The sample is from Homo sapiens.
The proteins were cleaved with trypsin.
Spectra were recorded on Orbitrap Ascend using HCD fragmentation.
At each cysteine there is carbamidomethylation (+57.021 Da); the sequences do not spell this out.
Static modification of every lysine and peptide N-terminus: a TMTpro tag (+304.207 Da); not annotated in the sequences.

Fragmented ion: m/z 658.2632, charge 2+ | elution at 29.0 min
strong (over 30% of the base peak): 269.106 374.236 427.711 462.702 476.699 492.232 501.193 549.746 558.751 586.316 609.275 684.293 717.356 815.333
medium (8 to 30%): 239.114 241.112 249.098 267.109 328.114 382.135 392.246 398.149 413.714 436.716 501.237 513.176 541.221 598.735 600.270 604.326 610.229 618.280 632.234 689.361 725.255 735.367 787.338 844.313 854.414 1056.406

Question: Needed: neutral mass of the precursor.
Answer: Using (m/z − 1.00728) × 2, the mass is 1314.512 Da.

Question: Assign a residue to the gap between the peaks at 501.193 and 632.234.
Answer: The distance between the peaks is 131.041, which fits the residue mass of methionine (M), 131.040.

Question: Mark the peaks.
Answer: y4 501.193 | y5 +M 632.234 | y7 +PD 844.313 | b3 +S(ph)PD 684.293 | b4 +M 815.333 | b5(2+) +H 476.699 | b6(2+) +E 541.221 | b7(2+) +D 598.735 | b3-98 586.316 | b4-98 717.356 | b5-98 854.414 | b5-98(2+) 427.711 | b6-98(2+) 492.232 | b7-98(2+) 549.746 | a4 787.338 | precursor-98(2+) 609.275 | HE-28 internal 239.114 | MH-28 internal 241.112 | HE-18 internal 249.098 | HE internal 267.109 | MH internal 269.106 | HED internal 382.135 | MHE internal 398.149 | DMHE internal 513.176 | PDMHE internal 610.229 | PDMHED internal 725.255

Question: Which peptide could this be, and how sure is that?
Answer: S(ph)PDMHEDT
Estimated confidence: confident, 99%
Could also be: none in contention